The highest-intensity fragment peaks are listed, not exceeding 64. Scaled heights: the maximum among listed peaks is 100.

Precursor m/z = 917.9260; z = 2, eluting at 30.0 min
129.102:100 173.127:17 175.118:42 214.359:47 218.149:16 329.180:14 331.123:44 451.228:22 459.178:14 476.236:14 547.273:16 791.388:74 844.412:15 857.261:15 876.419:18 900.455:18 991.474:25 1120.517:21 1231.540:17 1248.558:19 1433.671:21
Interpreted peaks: 218.15 y2 +AK, 476.24 y4 +EE, 547.27 y5 +A, 791.39 y7 +PF, 991.47 y9 +AE, 1120.52 y10 +E, 1248.56 y11 +Q, 1433.67 y13 +GK, 331.12 b3 +TND, 459.18 b5 +AG, 129.10 y1-H2O, 329.18 y3-H2O, 1231.54 y11-NH3
Peptide: TNDAGKQEAEPFAEEAK
ID confidence: high, 99%
PTMs: none | Formula: C77H119N21O31 | Precursor error: -0.3 ppm | Protein match: Staphylococcal nuclease domain-containing protein 1 (DPMN_051193, A0A9D4CJC2) | Residues the ladder does not order: T1-D3, A9-E10, P11-F12, A16-K17

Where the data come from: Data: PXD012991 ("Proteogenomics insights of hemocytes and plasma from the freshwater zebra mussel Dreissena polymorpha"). The sample analysed here came from Dreissena polymorpha. Digestion enzyme: trypsin. Run on Q Exactive.